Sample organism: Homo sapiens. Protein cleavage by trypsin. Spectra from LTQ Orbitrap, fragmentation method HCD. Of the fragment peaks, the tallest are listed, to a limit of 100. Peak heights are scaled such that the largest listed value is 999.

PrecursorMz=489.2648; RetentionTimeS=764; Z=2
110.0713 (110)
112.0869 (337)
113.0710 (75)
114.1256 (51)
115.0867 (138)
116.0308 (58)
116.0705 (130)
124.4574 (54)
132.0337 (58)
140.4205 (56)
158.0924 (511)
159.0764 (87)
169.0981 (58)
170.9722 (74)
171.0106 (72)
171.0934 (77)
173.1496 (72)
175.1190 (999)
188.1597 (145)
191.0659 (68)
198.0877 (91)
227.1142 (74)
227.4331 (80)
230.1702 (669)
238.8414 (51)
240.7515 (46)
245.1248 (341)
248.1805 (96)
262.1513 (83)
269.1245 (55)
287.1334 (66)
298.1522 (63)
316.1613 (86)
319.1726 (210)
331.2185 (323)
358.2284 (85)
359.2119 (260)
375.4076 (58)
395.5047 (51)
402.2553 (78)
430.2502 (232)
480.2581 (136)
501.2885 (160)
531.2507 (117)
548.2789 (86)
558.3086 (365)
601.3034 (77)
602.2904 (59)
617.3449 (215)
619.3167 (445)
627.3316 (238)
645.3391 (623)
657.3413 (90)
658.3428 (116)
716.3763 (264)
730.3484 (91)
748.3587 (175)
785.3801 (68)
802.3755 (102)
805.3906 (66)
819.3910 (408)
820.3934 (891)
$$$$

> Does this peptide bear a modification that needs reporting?
The answer is yes: a TMT 6/10/11-plex tag on the N-terminus.

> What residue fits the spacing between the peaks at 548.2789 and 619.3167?
Measured gap 71.0378 versus residue mass 71.0371: a match to alanine (A).

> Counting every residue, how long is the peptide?
A total of 8 residues.

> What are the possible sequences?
{"(+229.16)-EAAGSASR": "confident"}

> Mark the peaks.
y1 +R = 175.1190 | y2 +S = 262.1513 | y6 = 548.2789 | y7 +A = 619.3167 | b1 +(+229.16)-E = 359.2119 | b2 +A = 430.2502 | b3 +A = 501.2885 | b4 +G = 558.3086 | b5 +S = 645.3391 | b6 +A = 716.3763 | y1-NH3 = 158.0924 | y2-NH3 = 245.1248 | y3-NH3 = 316.1613 | y6-NH3 = 531.2507 | y7-H2O = 601.3034 | y7-NH3 = 602.2904 | b5-H2O = 627.3316 | a1 = 331.2185 | a2 = 402.2553 | a5 = 617.3449 | parent-H2O^2+ = 480.2581 | SA internal = 159.0764 | AAGS internal = 287.1334 | imm(R-NH3) = 112.0869 | intact tag = 230.1702